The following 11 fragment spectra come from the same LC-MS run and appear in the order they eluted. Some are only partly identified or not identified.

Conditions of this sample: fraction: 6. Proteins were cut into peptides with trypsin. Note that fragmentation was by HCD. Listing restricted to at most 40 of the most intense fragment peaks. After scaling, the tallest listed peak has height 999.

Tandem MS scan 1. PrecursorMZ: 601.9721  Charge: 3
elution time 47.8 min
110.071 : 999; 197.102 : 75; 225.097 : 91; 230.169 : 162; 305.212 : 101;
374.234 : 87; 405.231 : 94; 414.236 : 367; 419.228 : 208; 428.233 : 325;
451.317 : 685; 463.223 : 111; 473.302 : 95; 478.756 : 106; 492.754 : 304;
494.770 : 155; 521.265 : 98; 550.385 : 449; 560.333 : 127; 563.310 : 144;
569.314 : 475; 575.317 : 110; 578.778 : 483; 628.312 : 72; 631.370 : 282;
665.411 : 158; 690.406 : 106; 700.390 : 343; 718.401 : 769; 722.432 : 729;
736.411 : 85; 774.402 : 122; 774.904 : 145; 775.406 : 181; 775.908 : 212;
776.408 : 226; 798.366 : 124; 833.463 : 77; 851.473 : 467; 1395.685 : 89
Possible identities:
1) (+304.21)-S(+79.97)VSASHEGDVK(+304.21) [90%]
2) (+304.21)-SVS(+79.97)ASHEGDVK(+304.21) [10%]
The doubt is over which residue is modified.
Modifications: a TMTpro tag on the N-terminus, phosphorylation on S1 and a TMTpro tag on K11
Monoisotopic mass: 1802.9061 Da
Peak assignments, taking the likeliest candidate:
110.071 : 999 = H immonium; 197.102 : 75 = int(SH-CO); 225.097 : 91 = int(SH); 230.169 : 162 = unknown; 305.212 : 101 = cleaved tag;
374.234 : 87 = unknown; 405.231 : 94 = unknown; 414.236 : 367 = unknown; 419.228 : 208 = unknown; 428.233 : 325 = b6-H3PO4++;
451.317 : 685 = y1+; 463.223 : 111 = unknown; 473.302 : 95 = b2-H3PO4+; 478.756 : 106 = unknown; 492.754 : 304 = b7-H3PO4++;
494.770 : 155 = y6++; 521.265 : 98 = b8-H3PO4++; 550.385 : 449 = y2+; 560.333 : 127 = b3-H3PO4+; 563.310 : 144 = unknown;
569.314 : 475 = parent-H3PO4+++; 575.317 : 110 = unknown; 578.778 : 483 = b9-H3PO4++; 628.312 : 72 = b10-H3PO4++; 631.370 : 282 = b4-H3PO4+;
665.411 : 158 = y3+; 690.406 : 106 = unknown; 700.390 : 343 = unknown; 718.401 : 769 = b5-H3PO4+; 722.432 : 729 = y4+;
736.411 : 85 = unknown; 774.402 : 122 = unknown; 774.904 : 145 = unknown; 775.406 : 181 = unknown; 775.908 : 212 = unknown;
776.408 : 226 = unknown; 798.366 : 124 = b5-H2O+; 833.463 : 77 = y5-H2O+; 851.473 : 467 = y5+; 1395.685 : 89 = unknown

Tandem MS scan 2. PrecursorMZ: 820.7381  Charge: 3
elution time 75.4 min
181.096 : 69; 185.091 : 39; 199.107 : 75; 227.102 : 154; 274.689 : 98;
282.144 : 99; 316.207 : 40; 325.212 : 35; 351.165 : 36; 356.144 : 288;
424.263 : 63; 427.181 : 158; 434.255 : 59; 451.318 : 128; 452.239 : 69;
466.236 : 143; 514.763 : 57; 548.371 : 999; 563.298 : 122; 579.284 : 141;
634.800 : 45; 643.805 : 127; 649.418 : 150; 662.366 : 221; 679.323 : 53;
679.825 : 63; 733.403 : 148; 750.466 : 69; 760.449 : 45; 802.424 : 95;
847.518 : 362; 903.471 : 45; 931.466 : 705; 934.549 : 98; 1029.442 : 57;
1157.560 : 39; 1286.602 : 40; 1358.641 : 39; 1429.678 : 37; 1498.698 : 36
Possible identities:
1) (+304.21)-EEVAS(+79.97)EPEEAASPTTPK(+304.21) [99%]
Modifications: a TMTpro tag on the N-terminus, phosphorylation on S5 and a TMTpro tag on K17
Monoisotopic mass: 2459.1966 Da
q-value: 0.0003
Peak assignments:
181.096 : 69 = int(PT-H2O); 185.091 : 39 = int(SP); 199.107 : 75 = int(PT); 227.102 : 154 = int(EP); 274.689 : 98 = y2++;
282.144 : 99 = unknown; 316.207 : 40 = y3-H2O++; 325.212 : 35 = y3++; 351.165 : 36 = unknown; 356.144 : 288 = int(EPE);
424.263 : 63 = y5++; 427.181 : 158 = int(PEEA); 434.255 : 59 = b1+; 451.318 : 128 = y1+; 452.239 : 69 = unknown;
466.236 : 143 = unknown; 514.763 : 57 = unknown; 548.371 : 999 = y2+; 563.298 : 122 = b2+; 579.284 : 141 = unknown;
634.800 : 45 = unknown; 643.805 : 127 = unknown; 649.418 : 150 = y3+; 662.366 : 221 = b3+; 679.323 : 53 = unknown;
679.825 : 63 = unknown; 733.403 : 148 = b4+; 750.466 : 69 = y4+; 760.449 : 45 = unknown; 802.424 : 95 = b5-H3PO4+;
847.518 : 362 = y5+; 903.471 : 45 = unknown; 931.466 : 705 = b6-H3PO4+; 934.549 : 98 = y6+; 1029.442 : 57 = b6+;
1157.560 : 39 = b8-H3PO4+; 1286.602 : 40 = b9-H3PO4+; 1358.641 : 39 = unknown; 1429.678 : 37 = unknown; 1498.698 : 36 = unknown

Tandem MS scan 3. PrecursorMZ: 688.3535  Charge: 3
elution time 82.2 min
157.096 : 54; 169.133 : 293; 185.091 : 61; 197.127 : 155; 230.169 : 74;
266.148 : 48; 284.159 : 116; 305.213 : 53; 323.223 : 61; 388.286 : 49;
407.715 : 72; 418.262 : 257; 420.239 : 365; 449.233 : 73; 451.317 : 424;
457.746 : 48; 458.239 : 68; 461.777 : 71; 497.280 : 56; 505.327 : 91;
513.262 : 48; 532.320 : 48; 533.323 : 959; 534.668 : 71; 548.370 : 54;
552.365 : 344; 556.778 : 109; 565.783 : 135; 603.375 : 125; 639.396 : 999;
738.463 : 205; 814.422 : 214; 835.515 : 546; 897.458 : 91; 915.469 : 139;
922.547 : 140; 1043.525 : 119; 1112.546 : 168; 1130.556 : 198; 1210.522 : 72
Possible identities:
1) (+304.21)-DIPS(+79.97)DTQSPVSTK(+304.21) [95%]
Modifications: a TMTpro tag on the N-terminus, phosphorylation on S4 and a TMTpro tag on K13
Monoisotopic mass: 2062.0481 Da
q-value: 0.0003
Peak assignments:
157.096 : 54 = int(SP-CO); 169.133 : 293 = int(PV-CO); 185.091 : 61 = int(SP); 197.127 : 155 = int(PV); 230.169 : 74 = unknown;
266.148 : 48 = int(SPV-H2O); 284.159 : 116 = int(SPV); 305.213 : 53 = cleaved tag; 323.223 : 61 = unknown; 388.286 : 49 = unknown;
407.715 : 72 = unknown; 418.262 : 257 = y5++; 420.239 : 365 = b1+; 449.233 : 73 = unknown; 451.317 : 424 = y1+;
457.746 : 48 = unknown; 458.239 : 68 = unknown; 461.777 : 71 = y6++; 497.280 : 56 = unknown; 505.327 : 91 = a2+;
513.262 : 48 = unknown; 532.320 : 48 = unknown; 533.323 : 959 = b2+; 534.668 : 71 = unknown; 548.370 : 54 = unknown;
552.365 : 344 = y2+; 556.778 : 109 = unknown; 565.783 : 135 = unknown; 603.375 : 125 = unknown; 639.396 : 999 = y3+;
738.463 : 205 = y4+; 814.422 : 214 = b5-H3PO4+; 835.515 : 546 = y5+; 897.458 : 91 = unknown; 915.469 : 139 = b6-H3PO4+;
922.547 : 140 = y6+; 1043.525 : 119 = b7-H3PO4+; 1112.546 : 168 = unknown; 1130.556 : 198 = b8-H3PO4+; 1210.522 : 72 = b8-H2O+

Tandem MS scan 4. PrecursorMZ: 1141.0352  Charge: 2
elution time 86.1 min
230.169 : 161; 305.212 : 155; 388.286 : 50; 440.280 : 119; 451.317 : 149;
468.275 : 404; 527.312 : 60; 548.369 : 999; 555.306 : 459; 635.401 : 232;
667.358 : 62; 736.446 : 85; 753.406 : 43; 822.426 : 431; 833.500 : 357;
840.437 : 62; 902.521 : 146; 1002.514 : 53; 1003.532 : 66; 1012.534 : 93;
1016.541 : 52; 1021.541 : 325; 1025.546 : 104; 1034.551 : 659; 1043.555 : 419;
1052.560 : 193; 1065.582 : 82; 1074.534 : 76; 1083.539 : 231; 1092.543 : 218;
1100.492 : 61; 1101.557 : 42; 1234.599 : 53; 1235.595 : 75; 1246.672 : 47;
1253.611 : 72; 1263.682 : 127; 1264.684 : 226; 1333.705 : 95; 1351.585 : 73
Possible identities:
1) (+304.21)-YSPTS(+79.97)PTYS(+79.97)PTSPK(+304.21) [98%]
Modifications: a TMTpro tag on the N-terminus, phosphorylation on S5, phosphorylation on S9 and a TMTpro tag on K14
Monoisotopic mass: 2280.0613 Da
Peak assignments:
230.169 : 161 = unknown; 305.212 : 155 = cleaved tag; 388.286 : 50 = unknown; 440.280 : 119 = a1+; 451.317 : 149 = y1+;
468.275 : 404 = b1+; 527.312 : 60 = a2+; 548.369 : 999 = y2+; 555.306 : 459 = b2+; 635.401 : 232 = y3+;
667.358 : 62 = unknown; 736.446 : 85 = y4+; 753.406 : 43 = b4+; 822.426 : 431 = b5-H3PO4+; 833.500 : 357 = y5+;
840.437 : 62 = unknown; 902.521 : 146 = y6-H3PO4+; 1002.514 : 53 = unknown; 1003.532 : 66 = unknown; 1012.534 : 93 = unknown;
1016.541 : 52 = unknown; 1021.541 : 325 = unknown; 1025.546 : 104 = unknown; 1034.551 : 659 = unknown; 1043.555 : 419 = unknown;
1052.560 : 193 = unknown; 1065.582 : 82 = y7-H3PO4+; 1074.534 : 76 = unknown; 1083.539 : 231 = unknown; 1092.543 : 218 = unknown;
1100.492 : 61 = b7-H2O+; 1101.557 : 42 = unknown; 1234.599 : 53 = unknown; 1235.595 : 75 = unknown; 1246.672 : 47 = unknown;
1253.611 : 72 = unknown; 1263.682 : 127 = y9-H3PO4+; 1264.684 : 226 = unknown; 1333.705 : 95 = unknown; 1351.585 : 73 = unknown

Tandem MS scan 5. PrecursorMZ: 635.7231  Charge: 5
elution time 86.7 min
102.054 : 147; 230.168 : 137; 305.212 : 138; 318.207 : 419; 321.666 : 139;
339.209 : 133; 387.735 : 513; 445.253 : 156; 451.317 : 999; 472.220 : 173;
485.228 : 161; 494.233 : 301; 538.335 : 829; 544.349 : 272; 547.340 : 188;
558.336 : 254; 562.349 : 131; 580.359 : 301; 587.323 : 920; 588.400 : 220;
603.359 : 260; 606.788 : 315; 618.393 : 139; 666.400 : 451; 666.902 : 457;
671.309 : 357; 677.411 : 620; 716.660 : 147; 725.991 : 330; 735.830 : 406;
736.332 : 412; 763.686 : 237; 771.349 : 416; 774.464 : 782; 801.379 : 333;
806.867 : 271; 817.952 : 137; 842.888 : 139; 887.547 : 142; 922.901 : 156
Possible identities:
1) (+304.21)-RT(+79.97)PTM(+15.99)PQEEAAAC(+57.02)PPHILPPEK(+304.21) [95%]
Modifications: a TMTpro tag on the N-terminus, phosphorylation on T2, oxidation on M5, carbamidomethylation on C13 and a TMTpro tag on K22
Monoisotopic mass: 3173.5900 Da
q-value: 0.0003
Peak assignments:
102.054 : 147 = E immonium; 230.168 : 137 = unknown; 305.212 : 138 = cleaved tag; 318.207 : 419 = unknown; 321.666 : 139 = b2++;
339.209 : 133 = y3++; 387.735 : 513 = y4++; 445.253 : 156 = int(PPHI); 451.317 : 999 = y1+; 472.220 : 173 = unknown;
485.228 : 161 = b5-H2O++; 494.233 : 301 = b5++; 538.335 : 829 = unknown; 544.349 : 272 = b2-H3PO4+; 547.340 : 188 = unknown;
558.336 : 254 = int(PPHIL); 562.349 : 131 = y2-H2O+; 580.359 : 301 = y2+; 587.323 : 920 = unknown; 588.400 : 220 = unknown;
603.359 : 260 = unknown; 606.788 : 315 = b7++; 618.393 : 139 = unknown; 666.400 : 451 = y9++; 666.902 : 457 = y9++ isotope;
671.309 : 357 = b8++; 677.411 : 620 = y3+; 716.660 : 147 = unknown; 725.991 : 330 = unknown; 735.830 : 406 = b9++;
736.332 : 412 = b9++ isotope; 763.686 : 237 = unknown; 771.349 : 416 = b10++; 774.464 : 782 = y4+; 801.379 : 333 = unknown;
806.867 : 271 = b11++; 817.952 : 137 = unknown; 842.888 : 139 = unknown; 887.547 : 142 = y5+; 922.901 : 156 = unknown

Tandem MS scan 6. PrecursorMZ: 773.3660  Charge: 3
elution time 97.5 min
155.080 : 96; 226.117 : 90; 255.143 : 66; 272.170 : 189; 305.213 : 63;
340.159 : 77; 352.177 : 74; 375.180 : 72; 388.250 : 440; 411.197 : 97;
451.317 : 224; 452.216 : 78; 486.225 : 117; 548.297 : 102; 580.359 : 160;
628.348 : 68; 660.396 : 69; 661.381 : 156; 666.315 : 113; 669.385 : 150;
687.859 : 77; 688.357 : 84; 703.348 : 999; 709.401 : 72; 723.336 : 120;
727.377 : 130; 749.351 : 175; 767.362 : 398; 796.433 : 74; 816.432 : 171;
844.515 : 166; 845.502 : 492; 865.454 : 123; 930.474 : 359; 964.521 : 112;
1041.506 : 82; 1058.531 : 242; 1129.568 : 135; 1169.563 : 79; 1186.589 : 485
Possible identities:
1) (+304.21)-T(+79.97)PTT(+79.97)PGLGAQNLPNGYPR [55%]
2) (+304.21)-T(+79.97)PT(+79.97)TPGLGAQNLPNGYPR [45%]
The doubt is over which residue is modified.
Peak assignments, taking the likeliest candidate:
155.080 : 96 = int(PG); 226.117 : 90 = unknown; 255.143 : 66 = y2-NH3+; 272.170 : 189 = y2+; 305.213 : 63 = cleaved tag;
340.159 : 77 = unknown; 352.177 : 74 = y6++; 375.180 : 72 = unknown; 388.250 : 440 = unknown; 411.197 : 97 = unknown;
451.317 : 224 = unknown; 452.216 : 78 = unknown; 486.225 : 117 = b1+; 548.297 : 102 = unknown; 580.359 : 160 = unknown;
628.348 : 68 = unknown; 660.396 : 69 = unknown; 661.381 : 156 = unknown; 666.315 : 113 = b3-H2O+; 669.385 : 150 = unknown;
687.859 : 77 = unknown; 688.357 : 84 = unknown; 703.348 : 999 = y6+; 709.401 : 72 = unknown; 723.336 : 120 = unknown;
727.377 : 130 = y14++; 749.351 : 175 = unknown; 767.362 : 398 = parent-H2O+++; 796.433 : 74 = unknown; 816.432 : 171 = y7+;
844.515 : 166 = unknown; 845.502 : 492 = unknown; 865.454 : 123 = unknown; 930.474 : 359 = y8+; 964.521 : 112 = unknown;
1041.506 : 82 = y9-NH3+; 1058.531 : 242 = y9+; 1129.568 : 135 = y10+; 1169.563 : 79 = y11-NH3+; 1186.589 : 485 = y11+

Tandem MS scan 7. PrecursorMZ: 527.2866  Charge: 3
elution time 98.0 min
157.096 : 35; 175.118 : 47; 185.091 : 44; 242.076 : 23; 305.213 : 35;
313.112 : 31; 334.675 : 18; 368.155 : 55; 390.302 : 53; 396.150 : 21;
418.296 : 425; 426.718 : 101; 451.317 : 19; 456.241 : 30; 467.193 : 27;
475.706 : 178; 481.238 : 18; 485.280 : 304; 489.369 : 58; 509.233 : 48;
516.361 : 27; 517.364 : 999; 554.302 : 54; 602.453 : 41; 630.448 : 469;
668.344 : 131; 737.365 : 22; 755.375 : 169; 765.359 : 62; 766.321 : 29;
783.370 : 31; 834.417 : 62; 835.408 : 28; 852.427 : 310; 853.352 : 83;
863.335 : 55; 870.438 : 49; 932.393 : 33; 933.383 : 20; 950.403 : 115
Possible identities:
1) (+304.21)-LVLPSNS(+79.97)PNVR [98%]
Modifications: a TMTpro tag on the N-terminus and phosphorylation on S7
Monoisotopic mass: 1578.8455 Da
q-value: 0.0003
Peak assignments:
157.096 : 35 = int(PS-CO); 175.118 : 47 = y1+; 185.091 : 44 = int(PS); 242.076 : 23 = unknown; 305.213 : 35 = cleaved tag;
313.112 : 31 = unknown; 334.675 : 18 = y6-H3PO4++; 368.155 : 55 = unknown; 390.302 : 53 = a1+; 396.150 : 21 = unknown;
418.296 : 425 = b1+; 426.718 : 101 = y8-H3PO4++; 451.317 : 19 = unknown; 456.241 : 30 = unknown; 467.193 : 27 = y8-NH3++;
475.706 : 178 = y8++; 481.238 : 18 = unknown; 485.280 : 304 = y4+; 489.369 : 58 = a2+; 509.233 : 48 = unknown;
516.361 : 27 = unknown; 517.364 : 999 = b2+; 554.302 : 54 = y5-H3PO4+; 602.453 : 41 = a3+; 630.448 : 469 = b3+;
668.344 : 131 = y6-H3PO4+; 737.365 : 22 = unknown; 755.375 : 169 = y7-H3PO4+; 765.359 : 62 = unknown; 766.321 : 29 = y6+;
783.370 : 31 = unknown; 834.417 : 62 = unknown; 835.408 : 28 = unknown; 852.427 : 310 = y8-H3PO4+; 853.352 : 83 = y7+;
863.335 : 55 = unknown; 870.438 : 49 = unknown; 932.393 : 33 = y8-H2O+; 933.383 : 20 = y8-NH3+; 950.403 : 115 = y8+

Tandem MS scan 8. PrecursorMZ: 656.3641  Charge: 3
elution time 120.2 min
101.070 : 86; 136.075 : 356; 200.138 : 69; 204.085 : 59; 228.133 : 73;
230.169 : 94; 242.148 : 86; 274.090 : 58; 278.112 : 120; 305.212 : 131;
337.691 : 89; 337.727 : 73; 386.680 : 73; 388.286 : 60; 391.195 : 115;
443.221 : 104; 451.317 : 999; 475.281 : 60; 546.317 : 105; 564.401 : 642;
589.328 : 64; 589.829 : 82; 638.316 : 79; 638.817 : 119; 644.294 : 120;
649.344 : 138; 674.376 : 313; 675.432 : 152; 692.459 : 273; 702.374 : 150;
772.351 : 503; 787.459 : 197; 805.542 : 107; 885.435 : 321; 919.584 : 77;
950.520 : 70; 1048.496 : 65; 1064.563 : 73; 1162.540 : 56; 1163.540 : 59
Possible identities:
1) (+304.21)-S(+79.97)TAQLYNLQLK(+304.21) [65%]
2) (+304.21)-ST(+79.97)AQLYNLQLK(+304.21) [30%]
The doubt is over which residue is modified.
Peak assignments, taking the likeliest candidate:
101.070 : 86 = Q immonium; 136.075 : 356 = Y immonium; 200.138 : 69 = int(NL-CO); 204.085 : 59 = unknown; 228.133 : 73 = int(NL);
230.169 : 94 = unknown; 242.148 : 86 = int(QL); 274.090 : 58 = unknown; 278.112 : 120 = int(YN); 305.212 : 131 = cleaved tag;
337.691 : 89 = unknown; 337.727 : 73 = unknown; 386.680 : 73 = unknown; 388.286 : 60 = unknown; 391.195 : 115 = int(LYN);
443.221 : 104 = unknown; 451.317 : 999 = y1+; 475.281 : 60 = b2-H3PO4+; 546.317 : 105 = b3-H3PO4+; 564.401 : 642 = y2+;
589.328 : 64 = unknown; 589.829 : 82 = unknown; 638.316 : 79 = unknown; 638.817 : 119 = unknown; 644.294 : 120 = b3+;
649.344 : 138 = unknown; 674.376 : 313 = b4-H3PO4+; 675.432 : 152 = y3-NH3+; 692.459 : 273 = y3+; 702.374 : 150 = unknown;
772.351 : 503 = b4+; 787.459 : 197 = b5-H3PO4+; 805.542 : 107 = y4+; 885.435 : 321 = b5+; 919.584 : 77 = y5+;
950.520 : 70 = b6-H3PO4+; 1048.496 : 65 = b6+; 1064.563 : 73 = b7-H3PO4+; 1162.540 : 56 = b7+; 1163.540 : 59 = b7+ isotope

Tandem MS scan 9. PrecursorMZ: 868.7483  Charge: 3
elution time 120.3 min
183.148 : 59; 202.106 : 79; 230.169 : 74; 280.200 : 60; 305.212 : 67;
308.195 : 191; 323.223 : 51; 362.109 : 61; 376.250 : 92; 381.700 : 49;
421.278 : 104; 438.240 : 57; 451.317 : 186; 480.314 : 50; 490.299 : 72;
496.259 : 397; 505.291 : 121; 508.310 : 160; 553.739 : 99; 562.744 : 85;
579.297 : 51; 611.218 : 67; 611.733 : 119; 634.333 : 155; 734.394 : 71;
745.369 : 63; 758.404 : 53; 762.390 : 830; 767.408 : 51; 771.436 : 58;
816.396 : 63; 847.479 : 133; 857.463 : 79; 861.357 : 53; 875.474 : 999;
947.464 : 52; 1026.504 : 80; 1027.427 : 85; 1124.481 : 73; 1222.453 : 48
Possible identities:
1) (+304.21)-AEEQLPPLLSPPS(+79.97)PST(+79.97)PHSR [90%]
Modifications: a TMTpro tag on the N-terminus, phosphorylation on S13 and phosphorylation on T16
Monoisotopic mass: 2603.2358 Da
Peak assignments:
183.148 : 59 = unknown; 202.106 : 79 = unknown; 230.169 : 74 = unknown; 280.200 : 60 = unknown; 305.212 : 67 = cleaved tag;
308.195 : 191 = int(LPP); 323.223 : 51 = unknown; 362.109 : 61 = int(PPS(+79.97)); 376.250 : 92 = b1+; 381.700 : 49 = unknown;
421.278 : 104 = int(LPPL); 438.240 : 57 = unknown; 451.317 : 186 = unknown; 480.314 : 50 = unknown; 490.299 : 72 = unknown;
496.259 : 397 = y4+; 505.291 : 121 = b2+; 508.310 : 160 = int(PPLLS); 553.739 : 99 = unknown; 562.744 : 85 = y10-H3PO4++;
579.297 : 51 = y5-H3PO4+; 611.218 : 67 = unknown; 611.733 : 119 = y10++; 634.333 : 155 = b3+; 734.394 : 71 = a4+;
745.369 : 63 = b4-NH3+; 758.404 : 53 = unknown; 762.390 : 830 = b4+; 767.408 : 51 = unknown; 771.436 : 58 = unknown;
816.396 : 63 = y15-H3PO4++; 847.479 : 133 = a5+; 857.463 : 79 = b5-H2O+; 861.357 : 53 = y7+; 875.474 : 999 = b5+;
947.464 : 52 = unknown; 1026.504 : 80 = unknown; 1027.427 : 85 = y9-H3PO4+; 1124.481 : 73 = y10-H3PO4+; 1222.453 : 48 = y10+

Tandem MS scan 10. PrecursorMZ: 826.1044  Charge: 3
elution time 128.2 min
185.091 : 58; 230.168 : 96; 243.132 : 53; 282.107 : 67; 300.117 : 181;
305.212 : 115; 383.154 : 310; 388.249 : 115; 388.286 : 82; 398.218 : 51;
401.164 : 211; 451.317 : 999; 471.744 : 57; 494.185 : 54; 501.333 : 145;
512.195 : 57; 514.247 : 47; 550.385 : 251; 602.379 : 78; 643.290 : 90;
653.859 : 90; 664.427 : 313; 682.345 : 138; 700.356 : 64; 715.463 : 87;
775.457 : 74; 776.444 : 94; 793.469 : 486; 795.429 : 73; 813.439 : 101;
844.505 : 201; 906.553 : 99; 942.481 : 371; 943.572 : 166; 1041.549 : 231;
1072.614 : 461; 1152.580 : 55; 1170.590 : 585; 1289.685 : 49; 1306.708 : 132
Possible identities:
1) (+304.21)-T(+79.97)ITLEVEPSDTIENVK(+304.21) [98%]
Modifications: a TMTpro tag on the N-terminus, phosphorylation on T1 and a TMTpro tag on K16
Monoisotopic mass: 2475.3006 Da
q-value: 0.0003
Peak assignments:
185.091 : 58 = int(PS); 230.168 : 96 = unknown; 243.132 : 53 = int(LE); 282.107 : 67 = int(PSD-H2O); 300.117 : 181 = int(PSD);
305.212 : 115 = cleaved tag; 383.154 : 310 = unknown; 388.249 : 115 = unknown; 388.286 : 82 = unknown; 398.218 : 51 = unknown;
401.164 : 211 = int(PSDT); 451.317 : 999 = y1+; 471.744 : 57 = unknown; 494.185 : 54 = unknown; 501.333 : 145 = b2-H3PO4+;
512.195 : 57 = unknown; 514.247 : 47 = int(PSDTI); 550.385 : 251 = y2+; 602.379 : 78 = b3-H3PO4+; 643.290 : 90 = int(PSDTIE);
653.859 : 90 = y9++; 664.427 : 313 = y3+; 682.345 : 138 = b3-H2O+; 700.356 : 64 = b3+; 715.463 : 87 = b4-H3PO4+;
775.457 : 74 = y4-H2O+; 776.444 : 94 = y4-NH3+; 793.469 : 486 = y4+; 795.429 : 73 = b4-H2O+; 813.439 : 101 = b4+;
844.505 : 201 = b5-H3PO4+; 906.553 : 99 = y5+; 942.481 : 371 = b5+; 943.572 : 166 = b6-H3PO4+; 1041.549 : 231 = b6+;
1072.614 : 461 = b7-H3PO4+; 1152.580 : 55 = b7-H2O+; 1170.590 : 585 = b7+; 1289.685 : 49 = y9-NH3+; 1306.708 : 132 = y9+

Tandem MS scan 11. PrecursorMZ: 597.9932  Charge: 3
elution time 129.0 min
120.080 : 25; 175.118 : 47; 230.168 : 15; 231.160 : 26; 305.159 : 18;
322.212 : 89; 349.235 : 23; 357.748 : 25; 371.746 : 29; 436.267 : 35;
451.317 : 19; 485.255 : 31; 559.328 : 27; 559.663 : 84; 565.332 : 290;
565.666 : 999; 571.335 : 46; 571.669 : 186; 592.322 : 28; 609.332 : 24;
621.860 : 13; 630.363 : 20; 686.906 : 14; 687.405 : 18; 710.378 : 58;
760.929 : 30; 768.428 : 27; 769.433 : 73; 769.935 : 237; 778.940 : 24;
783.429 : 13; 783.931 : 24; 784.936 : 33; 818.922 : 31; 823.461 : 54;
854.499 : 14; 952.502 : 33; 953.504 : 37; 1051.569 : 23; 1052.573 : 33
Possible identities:
1) (+304.21)-RLS(+79.97)VELTSSLFR [98%]
Modifications: a TMTpro tag on the N-terminus and phosphorylation on S3
Monoisotopic mass: 1790.9616 Da
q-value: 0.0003
Peak assignments:
120.080 : 25 = F immonium; 175.118 : 47 = y1+; 230.168 : 15 = unknown; 231.160 : 26 = b1++; 305.159 : 18 = y2-NH3+;
322.212 : 89 = b3-H3PO4++; 349.235 : 23 = unknown; 357.748 : 25 = unknown; 371.746 : 29 = b4-H3PO4++; 436.267 : 35 = b5-H3PO4++;
451.317 : 19 = unknown; 485.255 : 31 = b5++; 559.328 : 27 = unknown; 559.663 : 84 = unknown; 565.332 : 290 = parent-H3PO4+++;
565.666 : 999 = unknown; 571.335 : 46 = unknown; 571.669 : 186 = unknown; 592.322 : 28 = b7++; 609.332 : 24 = y5+;
621.860 : 13 = unknown; 630.363 : 20 = b9-H3PO4++; 686.906 : 14 = b10-H3PO4++; 687.405 : 18 = b10-H3PO4++ isotope; 710.378 : 58 = y6+;
760.929 : 30 = unknown; 768.428 : 27 = unknown; 769.433 : 73 = unknown; 769.935 : 237 = unknown; 778.940 : 24 = unknown;
783.429 : 13 = unknown; 783.931 : 24 = unknown; 784.936 : 33 = unknown; 818.922 : 31 = unknown; 823.461 : 54 = y7+;
854.499 : 14 = unknown; 952.502 : 33 = y8+; 953.504 : 37 = y8+ isotope; 1051.569 : 23 = y9+; 1052.573 : 33 = unknown